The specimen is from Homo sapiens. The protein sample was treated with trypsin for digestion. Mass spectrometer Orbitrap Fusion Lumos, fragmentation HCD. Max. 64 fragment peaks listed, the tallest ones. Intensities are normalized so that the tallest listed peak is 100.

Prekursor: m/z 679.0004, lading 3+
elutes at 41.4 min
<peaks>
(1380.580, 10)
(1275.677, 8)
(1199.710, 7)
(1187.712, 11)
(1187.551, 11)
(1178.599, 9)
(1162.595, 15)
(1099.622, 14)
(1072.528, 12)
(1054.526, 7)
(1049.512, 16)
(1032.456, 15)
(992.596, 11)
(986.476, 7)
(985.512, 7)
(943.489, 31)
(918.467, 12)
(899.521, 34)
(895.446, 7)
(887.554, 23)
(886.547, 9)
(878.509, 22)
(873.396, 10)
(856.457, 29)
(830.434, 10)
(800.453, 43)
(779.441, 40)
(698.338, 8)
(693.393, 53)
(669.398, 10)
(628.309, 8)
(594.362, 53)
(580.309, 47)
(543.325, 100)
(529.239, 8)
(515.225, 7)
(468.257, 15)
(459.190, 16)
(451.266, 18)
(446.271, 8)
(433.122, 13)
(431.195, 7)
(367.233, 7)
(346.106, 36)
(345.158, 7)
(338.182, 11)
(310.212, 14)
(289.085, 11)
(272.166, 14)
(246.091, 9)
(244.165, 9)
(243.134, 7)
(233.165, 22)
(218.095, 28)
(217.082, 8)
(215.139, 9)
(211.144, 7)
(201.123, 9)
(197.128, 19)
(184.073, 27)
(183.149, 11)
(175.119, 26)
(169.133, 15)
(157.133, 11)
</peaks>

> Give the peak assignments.
ion	m/z
y1	175.119
a2	218.095
b2	246.091
y5++	272.166
b3	345.158
y4	446.271
internal-VDYH	515.225
internal-DYHL	529.239
y5	543.325
b7	873.396
y15++	895.446
y8	918.467
y9-CH4SO	985.512
b8	986.476
y9	1049.512
y10	1162.595
y11	1275.677

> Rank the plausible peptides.
NMVDYHLIMDM(+15.99)IPAISR 95%

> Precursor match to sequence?
The deviation from the calculated m/z of 678.9985 is +2.8 ppm.

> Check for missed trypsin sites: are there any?
No missed sites.

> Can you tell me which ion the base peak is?
m/z 543.325 corresponds to y5, i.e. the last 5 residues (PAISR), charge 1+.